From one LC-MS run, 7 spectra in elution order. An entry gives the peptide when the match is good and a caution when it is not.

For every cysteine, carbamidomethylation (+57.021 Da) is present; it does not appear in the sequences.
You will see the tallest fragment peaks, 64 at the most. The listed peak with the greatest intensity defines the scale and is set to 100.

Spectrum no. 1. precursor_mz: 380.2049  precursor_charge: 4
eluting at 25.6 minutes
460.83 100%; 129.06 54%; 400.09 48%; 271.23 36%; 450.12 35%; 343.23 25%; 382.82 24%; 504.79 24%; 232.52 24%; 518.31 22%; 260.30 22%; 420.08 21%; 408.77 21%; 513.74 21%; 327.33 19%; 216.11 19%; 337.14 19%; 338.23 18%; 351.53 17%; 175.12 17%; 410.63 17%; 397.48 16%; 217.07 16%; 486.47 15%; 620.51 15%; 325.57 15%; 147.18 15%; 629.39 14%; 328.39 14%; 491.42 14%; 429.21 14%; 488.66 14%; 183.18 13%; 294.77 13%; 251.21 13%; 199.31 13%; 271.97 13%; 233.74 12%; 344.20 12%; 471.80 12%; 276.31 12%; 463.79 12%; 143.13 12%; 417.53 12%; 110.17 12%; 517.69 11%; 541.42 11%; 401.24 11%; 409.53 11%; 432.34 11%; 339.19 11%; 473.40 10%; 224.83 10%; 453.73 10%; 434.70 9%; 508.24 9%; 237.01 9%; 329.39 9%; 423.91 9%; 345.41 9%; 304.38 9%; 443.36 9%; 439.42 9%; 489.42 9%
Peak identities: 147.18 is y1+ | 260.30 is y2+ | 397.48 is y3+ | 541.42 is y5+ | 271.23 is y5++ | 408.77 is y7++ | 216.11 is b2+ | 491.42 is b4+ | 351.53 is b6++ | 629.39 is b11++ | 129.06 is y1-H2O+ | 110.17 is imm H
Best hit: SKKFPLCDGSHIK via the M+1 peak - 0.99
Matched intensity: 23% | Stretches of unproven order: S1-K2, K3-F4, P5-L6, C7-D8, G9-S10

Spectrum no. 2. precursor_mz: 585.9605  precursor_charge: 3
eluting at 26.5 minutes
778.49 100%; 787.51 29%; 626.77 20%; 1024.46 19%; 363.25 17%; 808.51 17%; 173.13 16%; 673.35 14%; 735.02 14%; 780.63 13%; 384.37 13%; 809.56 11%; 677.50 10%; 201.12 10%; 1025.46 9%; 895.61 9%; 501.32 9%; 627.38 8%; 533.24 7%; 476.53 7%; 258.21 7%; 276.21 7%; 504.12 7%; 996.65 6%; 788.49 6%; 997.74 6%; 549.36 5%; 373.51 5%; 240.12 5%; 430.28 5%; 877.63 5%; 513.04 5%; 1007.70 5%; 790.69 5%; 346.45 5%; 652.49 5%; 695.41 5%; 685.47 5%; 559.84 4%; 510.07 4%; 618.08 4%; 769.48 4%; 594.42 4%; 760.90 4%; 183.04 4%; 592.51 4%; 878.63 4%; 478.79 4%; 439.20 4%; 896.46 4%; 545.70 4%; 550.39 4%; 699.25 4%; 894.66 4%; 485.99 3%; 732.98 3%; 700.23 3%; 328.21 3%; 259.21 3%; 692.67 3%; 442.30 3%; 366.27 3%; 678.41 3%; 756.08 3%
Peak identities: no assignments
Best hit: unassigned

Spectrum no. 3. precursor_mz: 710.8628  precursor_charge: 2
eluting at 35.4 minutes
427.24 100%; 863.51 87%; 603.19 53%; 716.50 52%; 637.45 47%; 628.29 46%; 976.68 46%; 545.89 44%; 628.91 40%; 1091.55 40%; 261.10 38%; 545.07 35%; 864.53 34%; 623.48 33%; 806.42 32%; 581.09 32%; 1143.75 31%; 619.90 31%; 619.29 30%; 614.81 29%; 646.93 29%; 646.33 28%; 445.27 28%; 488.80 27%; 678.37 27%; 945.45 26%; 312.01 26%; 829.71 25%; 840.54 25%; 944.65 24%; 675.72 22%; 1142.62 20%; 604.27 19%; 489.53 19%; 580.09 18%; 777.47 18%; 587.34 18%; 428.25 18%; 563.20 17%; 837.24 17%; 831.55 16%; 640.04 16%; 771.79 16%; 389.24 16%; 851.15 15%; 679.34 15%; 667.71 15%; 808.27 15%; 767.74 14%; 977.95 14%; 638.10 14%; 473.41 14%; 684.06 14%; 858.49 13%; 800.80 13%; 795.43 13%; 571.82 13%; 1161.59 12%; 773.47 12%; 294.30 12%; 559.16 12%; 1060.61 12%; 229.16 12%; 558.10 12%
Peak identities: 261.10 is y2+ | 389.24 is y3+ | 563.20 is y5+ | 678.37 is y6+ | 806.42 is y7+ | 863.51 is y8+ | 976.68 is y9+ | 488.80 is y9++ | 1091.55 is y10+ | 603.19 is y11++ | 646.33 is y12++ | 445.27 is b4+ | 558.10 is b5+ | 858.49 is b8+ | 945.45 is b9+ | 581.09 is b11++ | 427.24 is b4-H2O+ | 840.54 is b8-H2O+ | 1142.62 is b11-H2O+ | 637.45 is b12++ or y12-H2O++ | 428.25 is b4-H2O+ M+1 | 679.34 is y6+ M+1 | 864.53 is y8+ M+1
Best hit: ESIDLGKN[Deamidated]SSKLE - 0.99
Precursor mass error: +1.2 ppm | Matched intensity: 47% | Stretches of unproven order: L12-E13

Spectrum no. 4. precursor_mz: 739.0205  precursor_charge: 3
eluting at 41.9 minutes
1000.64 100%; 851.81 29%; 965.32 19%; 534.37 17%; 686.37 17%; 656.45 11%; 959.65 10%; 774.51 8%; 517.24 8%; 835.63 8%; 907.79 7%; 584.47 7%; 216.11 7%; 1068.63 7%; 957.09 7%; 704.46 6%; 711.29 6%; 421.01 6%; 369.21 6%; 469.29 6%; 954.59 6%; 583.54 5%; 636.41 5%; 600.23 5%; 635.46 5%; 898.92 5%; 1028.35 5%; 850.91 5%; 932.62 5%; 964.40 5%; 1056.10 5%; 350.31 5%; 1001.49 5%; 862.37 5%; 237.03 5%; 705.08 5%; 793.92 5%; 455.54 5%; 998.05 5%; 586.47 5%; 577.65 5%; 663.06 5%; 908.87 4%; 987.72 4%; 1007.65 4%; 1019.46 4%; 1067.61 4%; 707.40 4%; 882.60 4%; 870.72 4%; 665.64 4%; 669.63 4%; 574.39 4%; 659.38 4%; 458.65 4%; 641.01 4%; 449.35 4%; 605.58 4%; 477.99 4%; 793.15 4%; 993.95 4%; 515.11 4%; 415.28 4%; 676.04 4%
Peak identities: 1067.61 is y9+ | 534.37 is y9++ | 656.45 is y11++ | 793.92 is y13++ | 851.81 is y14++ | 965.32 is y16++ | 1000.64 is y17++ | 216.11 is b2+
Best hit: SQANLDN[Deamidated]CPFPNQPDLQKK - 0.55; else SQAN[Deamidated]LDNCPFPNQPDLQKK - 0.30; else something else - 0.15

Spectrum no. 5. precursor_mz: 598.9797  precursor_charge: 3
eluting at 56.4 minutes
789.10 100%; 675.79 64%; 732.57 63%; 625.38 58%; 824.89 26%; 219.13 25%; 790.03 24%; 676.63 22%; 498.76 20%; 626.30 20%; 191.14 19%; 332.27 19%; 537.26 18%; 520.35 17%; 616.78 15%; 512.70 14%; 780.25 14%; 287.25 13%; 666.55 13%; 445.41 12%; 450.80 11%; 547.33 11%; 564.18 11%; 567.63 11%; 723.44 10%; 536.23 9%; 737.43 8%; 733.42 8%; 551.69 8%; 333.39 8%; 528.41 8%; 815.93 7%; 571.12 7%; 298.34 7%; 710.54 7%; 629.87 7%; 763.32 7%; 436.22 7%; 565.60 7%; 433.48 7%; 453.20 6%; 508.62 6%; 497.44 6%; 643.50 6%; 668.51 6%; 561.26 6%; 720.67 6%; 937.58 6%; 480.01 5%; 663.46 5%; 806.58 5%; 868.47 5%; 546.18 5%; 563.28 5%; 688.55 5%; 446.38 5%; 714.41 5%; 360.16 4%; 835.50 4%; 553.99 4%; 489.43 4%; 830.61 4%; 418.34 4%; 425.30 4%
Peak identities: 436.22 is y3+ | 537.26 is y4+ | 666.55 is y5+ | 737.43 is y6+ | 433.48 is y7++ | 625.38 is y10++ | 675.79 is y11++ | 732.57 is y12++ | 789.10 is y13++ | 824.89 is y14++ | 219.13 is b2+ | 332.27 is b3+ | 445.41 is b4+ | 643.50 is b6+ | 565.60 is b10++ | 629.87 is b11++ | 418.34 is y3-H2O+ | 723.44 is y12-H2O++ | 528.41 is b5-H2O+ | 191.14 is a2+ | 520.35 is y4-NH3+ or y13-H2O+++ | 446.38 is b4+ M+1
Best hit: FALLTPTWKAETTCR - 0.99
Precursor mass error: +2.1 ppm | Matched intensity: 58% | Termini: one end was not made by the enzyme | Stretches of unproven order: T7-W8, T13-R15

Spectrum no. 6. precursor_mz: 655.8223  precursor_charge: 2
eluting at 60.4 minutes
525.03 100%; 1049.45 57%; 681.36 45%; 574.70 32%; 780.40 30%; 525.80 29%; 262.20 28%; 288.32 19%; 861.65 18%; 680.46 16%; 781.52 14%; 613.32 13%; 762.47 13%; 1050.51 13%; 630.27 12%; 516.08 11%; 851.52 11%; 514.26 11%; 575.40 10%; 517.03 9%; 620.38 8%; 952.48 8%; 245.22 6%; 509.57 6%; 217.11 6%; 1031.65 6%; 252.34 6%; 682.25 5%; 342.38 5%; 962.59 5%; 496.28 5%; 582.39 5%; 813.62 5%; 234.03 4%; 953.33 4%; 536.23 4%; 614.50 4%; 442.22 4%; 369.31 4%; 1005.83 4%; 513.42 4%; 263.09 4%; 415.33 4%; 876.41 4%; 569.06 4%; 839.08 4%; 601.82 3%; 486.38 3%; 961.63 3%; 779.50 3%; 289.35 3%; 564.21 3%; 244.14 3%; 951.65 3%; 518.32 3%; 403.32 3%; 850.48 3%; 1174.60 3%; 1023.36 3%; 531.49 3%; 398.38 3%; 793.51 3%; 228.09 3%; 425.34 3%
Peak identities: 288.32 is y2+ | 403.32 is y3+ | 518.32 is y4+ | 681.36 is y5+ | 780.40 is y6+ | 851.52 is y7+ | 952.48 is y8+ | 1049.45 is y9+ | 525.03 is y9++ | 582.39 is y10++ | 262.20 is b2+ | 630.27 is b6+ | 793.51 is b7+ | 1023.36 is b9+ | 762.47 is y6-H2O+ | 1031.65 is y9-H2O+ | 244.14 is b2-H2O+ | 245.22 is b2-NH3+ | 442.22 is b4-H2O+ | 514.26 is b5-NH3+ | 613.32 is b6-NH3+ | 234.03 is a2+ | 614.50 is b6-NH3+ M+1 | 682.25 is y5+ M+1 | 781.52 is y6+ M+1 | 953.33 is y8+ M+1 | 1050.51 is y9+ M+1
Best hit: FNPTAVYDN[Deamidated]LR - 0.99
Precursor mass error: -0.2 ppm | Matched intensity: 64% | Protein: Lysozyme like 4 (LYZL4, A0A8D1GZ77) | Position in protein: 57-67 | Stretches of unproven order: L10-R11

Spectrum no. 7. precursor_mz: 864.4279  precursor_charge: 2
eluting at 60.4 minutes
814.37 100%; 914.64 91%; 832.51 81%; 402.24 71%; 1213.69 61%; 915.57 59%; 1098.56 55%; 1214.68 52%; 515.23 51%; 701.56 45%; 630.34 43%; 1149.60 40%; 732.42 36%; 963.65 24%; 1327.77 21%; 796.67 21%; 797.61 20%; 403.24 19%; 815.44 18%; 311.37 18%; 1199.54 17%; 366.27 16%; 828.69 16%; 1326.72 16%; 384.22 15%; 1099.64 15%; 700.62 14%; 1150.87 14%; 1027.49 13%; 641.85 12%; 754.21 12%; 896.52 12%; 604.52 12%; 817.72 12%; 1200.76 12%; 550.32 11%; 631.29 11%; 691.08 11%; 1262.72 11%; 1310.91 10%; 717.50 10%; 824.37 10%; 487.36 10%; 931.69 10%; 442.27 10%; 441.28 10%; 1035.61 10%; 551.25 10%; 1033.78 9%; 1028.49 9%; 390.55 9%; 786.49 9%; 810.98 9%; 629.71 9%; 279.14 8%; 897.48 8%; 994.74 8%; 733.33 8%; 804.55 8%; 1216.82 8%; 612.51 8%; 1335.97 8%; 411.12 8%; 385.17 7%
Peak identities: 441.28 is y3+ | 914.64 is y7+ | 1027.49 is y8+ | 1098.56 is y9+ | 1213.69 is y10+ | 1326.72 is y11+ | 732.42 is y12++ | 402.24 is b3+ | 515.23 is b4+ | 630.34 is b5+ | 701.56 is b6+ | 814.37 is b7+ | 896.52 is y7-H2O+ | 384.22 is b3-H2O+ | 612.51 is b5-H2O+ | 487.36 is a4+ | 403.24 is b3+ M+1 | 631.29 is b5+ M+1 | 815.44 is b7+ M+1 | 897.48 is y7-H2O+ M+1 | 915.57 is y7+ M+1 | 1028.49 is y8+ M+1 | 1099.64 is y9+ M+1 | 1214.68 is y10+ M+1
Best hit: TYHIN[Deamidated]AIPTFQM[Oxidation]FK - 0.90; else TYHIN[Deamidated]AIP[Oxidation]TFQMFK - 0.05
Precursor mass error: +1.4 ppm | Matched intensity: 59% | Protein: Thioredoxin domain-containing protein 8 (TXNDC8, A0A8D0J108) | Position in protein: 68-81 | Stretches of unproven order: T1-Y2, P8-Q11, M12-K14

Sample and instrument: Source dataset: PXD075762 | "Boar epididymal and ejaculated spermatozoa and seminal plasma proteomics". Sample origin: Sus scrofa domesticus. Experimental condition: strain: Pietrain; material: epididymal spermatozoa; health: mature fertile; fraction: gel band 18; extract: SDS extraction, SDS-PAGE in-gel tryptic digest. Enzyme used for proteolysis: trypsin. The mass spectrometer used was LTQ Orbitrap Velos, with CID as the fragmentation method. Fragments were measured at unit resolution, so match them within 0.5 m/z.